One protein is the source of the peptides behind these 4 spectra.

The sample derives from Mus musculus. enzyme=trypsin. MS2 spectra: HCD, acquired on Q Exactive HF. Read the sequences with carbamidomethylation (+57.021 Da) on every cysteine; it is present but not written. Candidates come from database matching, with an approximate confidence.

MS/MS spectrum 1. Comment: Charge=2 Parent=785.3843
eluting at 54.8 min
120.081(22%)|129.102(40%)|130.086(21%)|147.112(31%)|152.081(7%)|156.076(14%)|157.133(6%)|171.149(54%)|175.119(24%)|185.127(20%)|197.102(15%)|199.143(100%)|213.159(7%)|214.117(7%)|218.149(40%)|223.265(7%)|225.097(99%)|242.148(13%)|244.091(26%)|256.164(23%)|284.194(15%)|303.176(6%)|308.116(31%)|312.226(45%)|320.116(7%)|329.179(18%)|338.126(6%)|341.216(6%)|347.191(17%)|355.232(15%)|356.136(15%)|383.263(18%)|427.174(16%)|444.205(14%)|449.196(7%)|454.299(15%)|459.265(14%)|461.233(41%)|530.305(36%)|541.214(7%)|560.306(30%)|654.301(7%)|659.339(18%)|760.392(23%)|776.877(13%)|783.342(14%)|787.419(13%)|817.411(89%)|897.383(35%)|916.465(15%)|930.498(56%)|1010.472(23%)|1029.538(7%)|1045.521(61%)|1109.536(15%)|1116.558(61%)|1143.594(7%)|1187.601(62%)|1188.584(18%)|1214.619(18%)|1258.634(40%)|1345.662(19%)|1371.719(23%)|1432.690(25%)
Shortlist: {"HSMANLENIVNEAK": "99%"}
Identified fragments: 225.097 = b2; 461.233 = y4; 218.149 = y2; 129.102 = y1-H2O; 897.383 = b8; 147.112 = y1; 560.306 = y5; 1432.690 = y13; 1010.472 = b9; 130.086 = y1-NH3; 1345.662 = y12; 1214.619 = y11; 329.179 = y3-H2O; 347.191 = y3; 427.174 = b4; 916.465 = y8; 356.136 = b3; 1109.536 = b10; 197.102 = a2; 783.342 = b7; 444.205 = y4-NH3; 776.877 = precursor-NH3 2+; 787.419 = y7; 541.214 = b5; 449.196 = b8 2+; 1143.594 = y10; 654.301 = b6; 1029.538 = y9; 338.126 = b3-H2O

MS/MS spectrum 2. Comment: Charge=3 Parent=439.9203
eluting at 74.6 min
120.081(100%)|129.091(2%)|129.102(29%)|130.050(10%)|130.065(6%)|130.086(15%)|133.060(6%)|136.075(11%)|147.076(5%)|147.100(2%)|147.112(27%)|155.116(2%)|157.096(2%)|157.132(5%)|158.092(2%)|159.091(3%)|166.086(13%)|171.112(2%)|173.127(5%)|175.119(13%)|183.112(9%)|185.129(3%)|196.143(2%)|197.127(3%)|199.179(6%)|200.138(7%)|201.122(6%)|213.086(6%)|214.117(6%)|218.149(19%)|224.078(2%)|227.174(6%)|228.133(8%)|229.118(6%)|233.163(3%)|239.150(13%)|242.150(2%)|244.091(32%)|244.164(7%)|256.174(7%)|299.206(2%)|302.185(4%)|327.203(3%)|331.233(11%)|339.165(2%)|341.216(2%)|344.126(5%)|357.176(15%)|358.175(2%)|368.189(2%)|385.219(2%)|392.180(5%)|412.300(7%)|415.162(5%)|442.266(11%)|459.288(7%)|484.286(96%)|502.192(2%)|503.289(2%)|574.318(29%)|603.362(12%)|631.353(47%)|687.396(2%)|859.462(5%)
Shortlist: {"VRLDFLDQLAK": "99%"}
Identified fragments: 120.081 = b2-NH3 2+; 484.286 = b4; 631.353 = b5; 244.091 = DQ internal; 574.318 = y5; 129.102 = y1-H2O; 147.112 = y1; 218.149 = y2; 130.086 = y1-NH3; 357.176 = LDQ internal; 239.150 = b2-NH3; 603.362 = a5; 331.233 = y3; 442.266 = y4-NH3; 459.288 = y4; 200.138 = y2-H2O; 256.174 = b2; 201.122 = y2-NH3; 229.118 = LD internal; 157.132 = LA-CO internal; 859.462 = b7; 185.129 = LA internal; 687.396 = y6; 385.219 = RLD internal; 242.150 = QL internal

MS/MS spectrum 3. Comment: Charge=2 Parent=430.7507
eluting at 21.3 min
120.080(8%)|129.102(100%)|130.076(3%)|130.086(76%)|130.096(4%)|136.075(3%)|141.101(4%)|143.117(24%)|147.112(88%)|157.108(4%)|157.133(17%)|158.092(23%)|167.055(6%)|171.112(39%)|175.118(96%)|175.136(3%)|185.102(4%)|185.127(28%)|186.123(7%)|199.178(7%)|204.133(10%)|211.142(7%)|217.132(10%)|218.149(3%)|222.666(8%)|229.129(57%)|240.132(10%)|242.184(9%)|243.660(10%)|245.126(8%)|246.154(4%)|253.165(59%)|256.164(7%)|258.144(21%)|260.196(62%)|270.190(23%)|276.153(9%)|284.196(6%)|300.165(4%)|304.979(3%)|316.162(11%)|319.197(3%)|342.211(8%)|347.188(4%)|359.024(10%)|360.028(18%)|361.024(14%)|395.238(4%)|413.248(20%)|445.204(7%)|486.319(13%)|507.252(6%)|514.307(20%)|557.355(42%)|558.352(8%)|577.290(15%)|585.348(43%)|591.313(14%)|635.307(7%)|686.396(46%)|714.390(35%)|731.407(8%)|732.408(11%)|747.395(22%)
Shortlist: {"IRPFAEK": "90%"}
Identified fragments: 129.102 = y1-H2O; 147.112 = y1; 130.086 = y1-NH3; 253.165 = b2-NH3; 686.396 = a6; 585.348 = b5; 557.355 = a5; 714.390 = b6; 270.190 = b2; 258.144 = y2-H2O; 514.307 = b4; 591.313 = y5; 486.319 = a4; 316.162 = PFA internal; 276.153 = y2; 120.080 = immonium F; 445.204 = PFAE internal; 347.188 = y3

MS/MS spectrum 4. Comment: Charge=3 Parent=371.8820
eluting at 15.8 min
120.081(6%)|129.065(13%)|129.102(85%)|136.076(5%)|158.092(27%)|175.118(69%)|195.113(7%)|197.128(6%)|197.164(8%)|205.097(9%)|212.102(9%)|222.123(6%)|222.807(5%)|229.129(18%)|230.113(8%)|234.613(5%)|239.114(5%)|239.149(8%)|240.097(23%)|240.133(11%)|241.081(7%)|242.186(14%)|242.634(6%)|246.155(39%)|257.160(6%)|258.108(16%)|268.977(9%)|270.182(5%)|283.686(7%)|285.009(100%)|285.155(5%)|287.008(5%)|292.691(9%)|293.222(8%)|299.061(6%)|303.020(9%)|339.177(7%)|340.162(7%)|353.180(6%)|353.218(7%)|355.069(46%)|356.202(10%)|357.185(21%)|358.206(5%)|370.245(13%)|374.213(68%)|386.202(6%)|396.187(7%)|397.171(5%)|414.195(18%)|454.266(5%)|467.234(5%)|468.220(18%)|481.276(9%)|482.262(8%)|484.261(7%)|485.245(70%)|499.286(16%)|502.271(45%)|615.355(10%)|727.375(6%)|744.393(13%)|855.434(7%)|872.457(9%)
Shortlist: {"LKQELQQAR": "98%"}
Identified fragments: 485.245 = y4-NH3; 175.118 = y1; 374.213 = y3; 502.271 = y4; 246.155 = y2; 158.092 = y1-NH3; 240.097 = QE-H2O internal; 357.185 = y3-NH3; 229.129 = y2-NH3; 258.108 = QE internal; 499.286 = b4; 242.186 = b2; 370.245 = b3; 744.393 = y6; 356.202 = y3-H2O; 615.355 = y5; 481.276 = b4-H2O; 872.457 = y7; 230.113 = QE-CO internal; 482.262 = b4-NH3; 353.218 = b3-NH3; 484.261 = y4-H2O; 855.434 = y7-NH3; 727.375 = y6-NH3; 257.160 = KQ internal; 386.202 = KQE internal

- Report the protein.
  Lysine-specific demethylase 5A (Kdm5a, Q3UXZ9).